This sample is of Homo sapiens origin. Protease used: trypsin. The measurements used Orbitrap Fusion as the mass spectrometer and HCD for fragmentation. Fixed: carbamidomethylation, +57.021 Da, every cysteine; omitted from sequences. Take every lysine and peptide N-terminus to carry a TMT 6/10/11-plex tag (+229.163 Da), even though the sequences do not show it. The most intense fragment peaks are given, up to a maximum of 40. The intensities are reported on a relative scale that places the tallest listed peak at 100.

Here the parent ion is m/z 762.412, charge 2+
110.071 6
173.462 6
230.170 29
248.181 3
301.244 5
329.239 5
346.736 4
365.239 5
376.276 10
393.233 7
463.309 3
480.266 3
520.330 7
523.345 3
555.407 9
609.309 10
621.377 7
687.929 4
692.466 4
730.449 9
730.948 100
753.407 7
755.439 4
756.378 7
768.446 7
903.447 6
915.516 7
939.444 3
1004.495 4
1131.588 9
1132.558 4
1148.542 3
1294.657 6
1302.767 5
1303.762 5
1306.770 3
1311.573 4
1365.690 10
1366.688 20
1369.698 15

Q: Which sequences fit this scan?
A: YSEFFTGSK
Conf.: 99%
Other candidates: none

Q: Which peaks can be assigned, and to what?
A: 230.170 is cleaved tag, 365.239 is a1, 376.276 is y1, 393.233 is b1, 463.309 is y2, 480.266 is b2, 520.330 is y3, 609.309 is b3, 621.377 is y4, 753.407 is p-H2O++, 756.378 is b4, 768.446 is y5, 903.447 is b5, 915.516 is y6, 1004.495 is b6, 1131.588 is y8, 1148.542 is b8